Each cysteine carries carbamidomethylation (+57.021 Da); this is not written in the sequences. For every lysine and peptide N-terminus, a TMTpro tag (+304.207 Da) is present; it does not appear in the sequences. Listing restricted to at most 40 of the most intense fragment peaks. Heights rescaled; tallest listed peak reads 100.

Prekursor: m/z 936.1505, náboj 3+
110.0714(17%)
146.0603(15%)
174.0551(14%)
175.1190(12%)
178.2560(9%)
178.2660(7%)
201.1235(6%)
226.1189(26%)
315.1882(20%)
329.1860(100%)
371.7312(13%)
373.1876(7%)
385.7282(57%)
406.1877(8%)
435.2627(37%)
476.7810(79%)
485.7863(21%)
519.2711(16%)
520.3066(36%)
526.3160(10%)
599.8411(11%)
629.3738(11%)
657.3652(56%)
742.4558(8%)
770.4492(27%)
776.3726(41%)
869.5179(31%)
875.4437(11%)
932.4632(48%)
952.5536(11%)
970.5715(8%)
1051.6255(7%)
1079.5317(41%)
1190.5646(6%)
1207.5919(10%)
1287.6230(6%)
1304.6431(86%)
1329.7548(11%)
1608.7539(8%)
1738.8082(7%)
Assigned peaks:
175.1190: y1
406.1877: y3
519.2711: y4
776.3726: y7
875.4437: y8
932.4632: y9
1079.5317: y10
1207.5919: y11
1304.6431: y12
1608.7539: y15
520.3066: b2
657.3652: b3
329.1860: b3++
770.4492: b4
385.7282: b4++
869.5179: b5
435.2627: b5++
970.5715: b6
485.7863: b6++
599.8411: b8++
1190.5646: y11-NH3
1287.6230: y12-NH3
952.5536: b6-H2O
476.7810: b6-H2O++
1051.6255: b7-H2O
526.3160: b7-H2O++
629.3738: a3
742.4558: a4
201.1235: int. VT
226.1189: int. PQ
373.1876: int. PQF
110.0714: imm. H
Candidates, best first:
1. TNHLVTVEGGW(+3.99)PQFGVGAEICAR - fairly high, 85%
Mods: oxidation to kynurenine on W11
Theoretical neutral mass: 2805.4193 Da
Intensity explained: 90%
Cleavages seen: 15 of 22
Source protein: Pyruvate dehydrogenase E1 component subunit beta, mitochondrial (Pdhb, Q9D051)
Location: 286-308
Order not fixed by the main ion series: T1-N2, V7-E8, G9-W11, G17-E19, C21-A22

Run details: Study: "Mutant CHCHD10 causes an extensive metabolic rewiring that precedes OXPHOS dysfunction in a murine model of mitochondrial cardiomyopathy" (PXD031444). The sample was sourced from Mus musculus. The proteins had been digested by trypsin. Instrument = Orbitrap Fusion Lumos; fragmentation = HCD.